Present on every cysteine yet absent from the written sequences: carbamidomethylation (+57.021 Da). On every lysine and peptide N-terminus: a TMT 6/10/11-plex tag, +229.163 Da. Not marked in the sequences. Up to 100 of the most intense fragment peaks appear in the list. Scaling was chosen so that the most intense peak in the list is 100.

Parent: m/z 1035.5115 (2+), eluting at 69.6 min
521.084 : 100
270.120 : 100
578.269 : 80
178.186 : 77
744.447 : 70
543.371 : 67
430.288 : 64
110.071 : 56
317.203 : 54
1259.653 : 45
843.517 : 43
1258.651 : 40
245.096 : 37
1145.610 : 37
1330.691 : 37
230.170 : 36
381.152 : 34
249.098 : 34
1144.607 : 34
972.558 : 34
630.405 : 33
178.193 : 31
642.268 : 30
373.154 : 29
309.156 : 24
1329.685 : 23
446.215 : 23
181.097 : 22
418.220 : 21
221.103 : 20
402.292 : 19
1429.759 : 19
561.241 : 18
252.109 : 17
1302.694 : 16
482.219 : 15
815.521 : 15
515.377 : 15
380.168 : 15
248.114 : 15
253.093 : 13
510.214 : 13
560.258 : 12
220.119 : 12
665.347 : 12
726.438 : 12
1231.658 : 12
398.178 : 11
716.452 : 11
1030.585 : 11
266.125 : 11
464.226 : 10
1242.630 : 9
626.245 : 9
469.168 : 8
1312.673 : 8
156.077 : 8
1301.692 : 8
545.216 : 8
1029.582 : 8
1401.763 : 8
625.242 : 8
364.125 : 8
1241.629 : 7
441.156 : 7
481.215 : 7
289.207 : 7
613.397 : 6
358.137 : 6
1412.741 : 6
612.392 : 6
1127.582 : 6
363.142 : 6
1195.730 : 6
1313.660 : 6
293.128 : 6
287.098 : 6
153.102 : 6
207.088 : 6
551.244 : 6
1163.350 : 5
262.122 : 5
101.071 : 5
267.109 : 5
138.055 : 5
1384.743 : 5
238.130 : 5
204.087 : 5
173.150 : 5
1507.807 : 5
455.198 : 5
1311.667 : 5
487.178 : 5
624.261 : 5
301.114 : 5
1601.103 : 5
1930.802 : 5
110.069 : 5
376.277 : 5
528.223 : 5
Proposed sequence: SLLSNVEGDNAVPM[Oxidation]QHN
Estimated probability: 90%
Other contenders: SLLSNVEGDNAVP[Oxidation]MQHN [10%]
PTMs: oxidation on M14
Elemental formula: C83[13C]4H141N24[15N]O31S
Explained intensity: 65%
Taxon: Homo sapiens
Order not shown by the fragments: H16-N17
Ions assigned under the best match: imm Q 101.071; imm H 110.071; whole tag 230.170; QH-CO internal 238.130; PM[Oxidation] internal 245.096; y2-H2O+ 252.109; y2-NH3+ 253.093; QH internal 266.125; y2+ 270.120; GDN internal 287.098; a1+ 289.207; DNA internal 301.114; b1+ 317.203; GDNA internal 358.137; PM[Oxidation]Q internal 373.154; y3-H2O+ 380.168; y3-NH3+ 381.152; y3+ 398.178; a2+ 402.292; b2+ 430.288; y8-NH3++ 455.198; y4-CH4SO+ 481.215; PM[Oxidation]QH internal 510.214; a3+ 515.377; b3+ 543.371; y4+ 545.216; y5-CH4SO+ 578.269; b4-H2O+ 612.392; y5-NH3+ 625.242; b4+ 630.405; y5+ 642.268; a5+ 716.452; b5-H2O+ 726.438; b5+ 744.447; a6+ 815.521; b6+ 843.517; b7+ 972.558; b8+ 1029.582; b9-NH3+ 1127.582; b9+ 1144.607; b9+ M+1 1145.610; b10-NH3+ 1241.629; b10-NH3+ M+1 1242.630; b10+ 1258.651; b10+ M+1 1259.653; a11+ 1301.692; b11-H2O+ 1311.667; b11-NH3+ 1312.673; b11+ 1329.685; b11+ M+1 1330.691; b13-H2O+ 1507.807

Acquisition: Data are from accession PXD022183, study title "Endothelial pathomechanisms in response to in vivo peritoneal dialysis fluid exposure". The biological source of the sample is Homo sapiens. For digestion, trypsin was used. Instrument = Q Exactive; fragmentation = HCD.